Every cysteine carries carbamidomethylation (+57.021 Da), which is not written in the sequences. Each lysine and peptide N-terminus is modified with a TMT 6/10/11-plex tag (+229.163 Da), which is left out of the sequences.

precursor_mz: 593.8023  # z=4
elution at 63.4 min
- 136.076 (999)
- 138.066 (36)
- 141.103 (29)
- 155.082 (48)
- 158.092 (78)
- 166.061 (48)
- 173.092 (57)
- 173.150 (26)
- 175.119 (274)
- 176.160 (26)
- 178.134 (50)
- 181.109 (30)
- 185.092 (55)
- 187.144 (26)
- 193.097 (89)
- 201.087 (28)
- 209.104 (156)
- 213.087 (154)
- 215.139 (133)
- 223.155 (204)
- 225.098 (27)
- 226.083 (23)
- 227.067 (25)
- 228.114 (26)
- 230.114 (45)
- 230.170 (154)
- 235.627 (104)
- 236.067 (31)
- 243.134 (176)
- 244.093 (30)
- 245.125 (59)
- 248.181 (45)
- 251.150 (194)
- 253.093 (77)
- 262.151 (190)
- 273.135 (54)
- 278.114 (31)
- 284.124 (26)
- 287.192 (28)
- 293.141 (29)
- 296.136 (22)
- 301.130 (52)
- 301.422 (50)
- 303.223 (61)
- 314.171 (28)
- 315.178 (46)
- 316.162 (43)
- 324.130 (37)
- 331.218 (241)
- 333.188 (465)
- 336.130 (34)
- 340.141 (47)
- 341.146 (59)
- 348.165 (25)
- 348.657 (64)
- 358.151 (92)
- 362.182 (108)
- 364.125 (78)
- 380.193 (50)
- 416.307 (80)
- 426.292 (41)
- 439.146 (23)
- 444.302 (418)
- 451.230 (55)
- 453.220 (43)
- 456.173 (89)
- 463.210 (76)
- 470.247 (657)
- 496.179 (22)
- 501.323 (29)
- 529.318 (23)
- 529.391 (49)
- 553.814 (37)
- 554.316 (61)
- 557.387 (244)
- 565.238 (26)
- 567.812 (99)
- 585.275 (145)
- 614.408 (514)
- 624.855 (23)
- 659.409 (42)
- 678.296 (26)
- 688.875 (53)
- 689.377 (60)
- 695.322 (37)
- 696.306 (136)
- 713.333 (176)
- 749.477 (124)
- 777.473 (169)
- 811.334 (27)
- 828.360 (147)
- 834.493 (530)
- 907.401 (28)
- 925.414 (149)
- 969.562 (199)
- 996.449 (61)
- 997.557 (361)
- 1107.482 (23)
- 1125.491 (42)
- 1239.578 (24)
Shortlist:
1. TLLGYGYHLEAPDQDHASR (99%)
Mods: only the fixed ones
Elemental formula: C102[13C]4H159N28[15N]O33
Monoisotopic mass: 2371.1760 Da
Precursor mass error: +1.7 ppm
Intensity explained: 90%
Cleavages seen: 18 of 18
Source protein: Ryanodine receptor 2 (Ryr2, E9Q401)
Location: 1056-1074
Observed mass: 2371.180 Da
Residues the ladder does not order: none
Annotated peaks: 175.119: y1 +R, 262.151: y2 +S, 333.188: y3 +A, 470.247: y4 +H, 235.627: y4^2, 585.275: y5 +D, 293.141: y5^2, 713.333: y6 +Q, 828.360: y7 +D, 925.414: y8 +P, 463.210: y8^2, 996.449: y9 +A, 1125.491: y10 +E, 331.218: b1 +T, 444.302: b2 +L, 557.387: b3 +L, 614.408: b4 +G, 777.473: b5 +Y, 834.493: b6 +G, 997.557: b7 +Y, 567.812: b8^2 +H, 688.875: b10^2 +LE, 158.092: y1-NH3, 245.125: y2-NH3, 315.178: y3-H2O, 316.162: y3-NH3, 453.220: y4-NH3, 695.322: y6-H2O, 696.306: y6-NH3, 348.165: y6-H2O^2, 348.657: y6-NH3^2, 811.334: y7-NH3, 907.401: y8-H2O, 1107.482: y10-H2O, 426.292: b2-H2O, 303.223: a1, 416.307: a2, 529.391: a3, 749.477: a5, 969.562: a7, 173.092: internal EA-CO, 181.109: internal HA-CO, 185.092: internal PD-CO, 201.087: internal EA, 209.104: internal HA, 213.087: internal PD, 215.139: internal LE-CO, 223.155: internal HL-CO, 225.098: internal DH-CO, 243.134: internal LE, 244.093: internal DQ, 251.150: internal HL, 253.093: internal DH, 273.135: internal YH-CO, 278.114: internal GYG, 284.124: internal APD, 296.136: internal HAS, 301.130: internal YH, 314.171: internal LEA, 324.130: internal DHA, 341.146: internal PDQ, 358.151: internal GYH, 362.182: internal HLE-H2O, 380.193: internal HLE, 451.230: internal HLEA, 456.173: internal PDQD, 496.179: internal DQDH, 136.076: imm(Y), 230.170: cleaved tag, 689.377: b10^2 M+1

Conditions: This sample is of Mus musculus origin. Protease: trypsin. These are HCD spectra acquired on Q Exactive HF.